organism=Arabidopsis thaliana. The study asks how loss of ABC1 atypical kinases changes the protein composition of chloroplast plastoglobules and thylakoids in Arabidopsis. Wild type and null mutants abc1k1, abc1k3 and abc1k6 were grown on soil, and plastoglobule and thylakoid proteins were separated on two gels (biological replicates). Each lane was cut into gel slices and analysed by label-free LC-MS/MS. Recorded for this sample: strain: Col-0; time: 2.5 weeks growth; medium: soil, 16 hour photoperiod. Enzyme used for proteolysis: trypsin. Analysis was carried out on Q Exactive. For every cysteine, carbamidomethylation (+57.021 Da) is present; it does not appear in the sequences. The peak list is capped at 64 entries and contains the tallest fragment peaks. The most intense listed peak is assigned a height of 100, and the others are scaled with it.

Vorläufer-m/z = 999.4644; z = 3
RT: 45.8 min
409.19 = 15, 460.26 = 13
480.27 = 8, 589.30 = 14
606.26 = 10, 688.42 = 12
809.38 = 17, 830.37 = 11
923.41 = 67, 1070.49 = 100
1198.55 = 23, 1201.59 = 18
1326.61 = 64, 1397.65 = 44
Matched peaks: 460.26 y4, 589.30 y5 +E, 809.38 y7 +GY, 923.41 y8 +N, 1070.49 y9 +F, 1198.55 y10 +Q, 1326.61 y11 +Q, 1397.65 y12 +A, 409.19 b4
Top hit: GFGFVTMSSVSEVEAAAQQFNGYELDGR
Confidence: 0.90
Alternative assignments: none close
PTMs: none
Chemical formula: C131H194N34O45S
Calculated mass: 2995.3658 Da
Mass error: +1.9 ppm
Explained intensity: 86%
Backbone bonds with an ion: 9 of 27
Neutral mass: 2995.371 Da
Order taken from the database: G1-F4, V5-A16, G22-Y23, L25-R28